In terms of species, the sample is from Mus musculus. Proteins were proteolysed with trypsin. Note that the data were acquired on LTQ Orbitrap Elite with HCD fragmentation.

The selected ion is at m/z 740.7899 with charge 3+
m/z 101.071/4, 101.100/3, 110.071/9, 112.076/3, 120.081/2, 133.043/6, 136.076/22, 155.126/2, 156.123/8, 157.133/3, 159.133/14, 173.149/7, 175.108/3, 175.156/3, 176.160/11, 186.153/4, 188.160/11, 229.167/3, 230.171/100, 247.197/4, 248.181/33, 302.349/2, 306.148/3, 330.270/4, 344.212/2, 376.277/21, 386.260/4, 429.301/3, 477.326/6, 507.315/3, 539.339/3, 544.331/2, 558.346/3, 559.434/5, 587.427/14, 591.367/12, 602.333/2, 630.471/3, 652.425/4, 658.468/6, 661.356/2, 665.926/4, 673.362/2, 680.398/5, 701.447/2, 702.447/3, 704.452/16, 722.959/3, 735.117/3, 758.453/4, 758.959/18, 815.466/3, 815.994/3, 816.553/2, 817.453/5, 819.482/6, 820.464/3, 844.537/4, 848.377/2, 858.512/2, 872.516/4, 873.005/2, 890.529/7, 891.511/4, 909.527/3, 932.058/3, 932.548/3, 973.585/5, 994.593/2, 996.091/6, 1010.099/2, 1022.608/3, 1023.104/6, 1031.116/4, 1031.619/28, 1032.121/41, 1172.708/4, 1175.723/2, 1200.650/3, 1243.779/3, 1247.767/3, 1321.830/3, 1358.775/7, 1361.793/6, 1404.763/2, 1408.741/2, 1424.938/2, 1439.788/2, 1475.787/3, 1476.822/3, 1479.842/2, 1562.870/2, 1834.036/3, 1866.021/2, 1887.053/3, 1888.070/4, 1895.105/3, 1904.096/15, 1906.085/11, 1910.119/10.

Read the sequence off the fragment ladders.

The precursor at m/z 740.7899 with charge 3+ has a neutral mass of 2219.348 Da.

Start at 19.018 (water plus a proton) and follow the y series from the C-terminus:
y1 376.277: +357.259 = K(+229.16)
y2 477.326: +101.049 = T
y3 591.367: +114.041 = N
y4 704.452: +113.085 = L/I
y5 819.482: +115.030 = D
y6 890.529: +71.047 = A
y7 1247.767: +357.238 = K(+229.16)
y9 1562.870: +315.103 = a gap that could be E + W
Between the last y ion and the whole peptide (MH+): 657.49 = a gap that this step does not resolve

b ladder (N-terminus first), start = proton (1.007):
b1 587.427: +586.420 = K(+229.16) with the terminal +229.16
b2 658.468: +71.041 = A
b3 844.537: +186.069 = W
b4 973.585: +129.048 = E

The peptide in the match is [TMT6plex]-K[TMT6plex]AWEK[TMT6plex]ADINTK[TMT6plex], at 2219.345 Da by calculation. The steps do not tell L from I, so the letters chosen there are not shown by the ladders.

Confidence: 0.99
Peak assignments: 376.277: y1 | 477.326: y2 | 591.367: y3 | 704.452: y4 | 819.482: y5 | 890.529: y6 | 1247.767: y7 | 1562.870: y9 | 817.453: y10^2 | 587.427: b1 | 658.468: b2 | 844.537: b3 | 973.585: b4 | 665.926: b5^2 | 701.447: b6^2 | 758.959: b7^2 | 872.516: b9^2 | 344.212: y4-NH3^2 | 680.398: y8-NH3^2 | 559.434: a1 | 630.471: a2 | 816.553: a3 | 735.117: precursor-NH3^3 | 544.331: internal K[TMT6plex]AD | 558.346: internal EK[TMT6plex]A | 230.171: whole tag